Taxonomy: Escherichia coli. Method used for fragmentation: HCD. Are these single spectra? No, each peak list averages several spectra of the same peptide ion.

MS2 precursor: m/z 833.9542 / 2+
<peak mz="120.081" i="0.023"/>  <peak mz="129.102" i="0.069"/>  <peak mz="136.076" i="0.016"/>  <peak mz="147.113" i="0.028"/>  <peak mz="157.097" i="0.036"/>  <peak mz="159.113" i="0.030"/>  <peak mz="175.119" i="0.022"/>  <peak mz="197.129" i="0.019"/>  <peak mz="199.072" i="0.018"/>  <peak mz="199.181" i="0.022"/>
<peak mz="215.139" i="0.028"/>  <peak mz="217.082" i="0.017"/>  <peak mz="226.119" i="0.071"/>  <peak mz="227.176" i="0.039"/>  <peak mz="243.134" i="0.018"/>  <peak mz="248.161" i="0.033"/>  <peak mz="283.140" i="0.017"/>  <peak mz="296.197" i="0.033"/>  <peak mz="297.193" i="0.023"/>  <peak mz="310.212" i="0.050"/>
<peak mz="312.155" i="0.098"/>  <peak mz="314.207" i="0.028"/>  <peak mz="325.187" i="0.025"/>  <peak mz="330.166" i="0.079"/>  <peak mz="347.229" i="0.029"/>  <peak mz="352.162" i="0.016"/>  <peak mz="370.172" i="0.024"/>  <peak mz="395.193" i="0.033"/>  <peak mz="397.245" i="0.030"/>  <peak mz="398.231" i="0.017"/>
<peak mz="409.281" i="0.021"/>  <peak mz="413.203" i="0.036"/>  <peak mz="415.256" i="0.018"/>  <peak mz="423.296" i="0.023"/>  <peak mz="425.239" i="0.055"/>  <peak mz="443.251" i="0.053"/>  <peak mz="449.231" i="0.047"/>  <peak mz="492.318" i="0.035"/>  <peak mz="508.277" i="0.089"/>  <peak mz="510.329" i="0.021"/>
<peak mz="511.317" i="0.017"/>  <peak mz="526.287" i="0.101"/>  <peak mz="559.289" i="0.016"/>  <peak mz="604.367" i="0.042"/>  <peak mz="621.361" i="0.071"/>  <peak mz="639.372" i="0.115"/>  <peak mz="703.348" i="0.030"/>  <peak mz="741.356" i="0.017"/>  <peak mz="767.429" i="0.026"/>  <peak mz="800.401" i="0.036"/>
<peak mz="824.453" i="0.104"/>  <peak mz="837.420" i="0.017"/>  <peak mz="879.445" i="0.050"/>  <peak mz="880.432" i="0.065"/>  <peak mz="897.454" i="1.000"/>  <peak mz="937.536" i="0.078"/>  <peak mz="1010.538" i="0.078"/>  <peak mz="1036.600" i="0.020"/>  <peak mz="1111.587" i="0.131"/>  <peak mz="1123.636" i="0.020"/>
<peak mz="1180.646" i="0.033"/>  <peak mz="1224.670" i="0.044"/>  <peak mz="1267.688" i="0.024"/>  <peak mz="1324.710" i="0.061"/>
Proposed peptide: GVSVGSGSVIGYGSIVTK
Estimated probability: 99%
PTMs: none; Calculated mass: 1665.8938 Da; Order taken from the database: G1-V2, S3-V4, S6-G7, G13-I15
Annotation: a2 = 129.102 | imm(Y) = 136.076 | y1 = 147.113 | b2 = 157.097 | b3-H2O = 226.119 | y2 = 248.161 | b4-H2O = 325.187 | y3 = 347.229 | y6 = 604.367 | y7 = 767.429 | y8 = 824.453 | y9 = 937.536 | y10 = 1036.600 | y11 = 1123.636 | y13 = 1267.688 | y14 = 1324.710
Another precursor seems to contribute: ESILLTIPPGSQAGQR (2+, m/z 833.96): y1 = 175.119 | b2 = 217.082 | b3 = 330.166 | b4 = 443.251 | y5 = 559.289 | y7 = 703.348 | y8 = 800.401 | y9 = 897.454 | y10 = 1010.538 | y11 = 1111.587 | y12 = 1224.670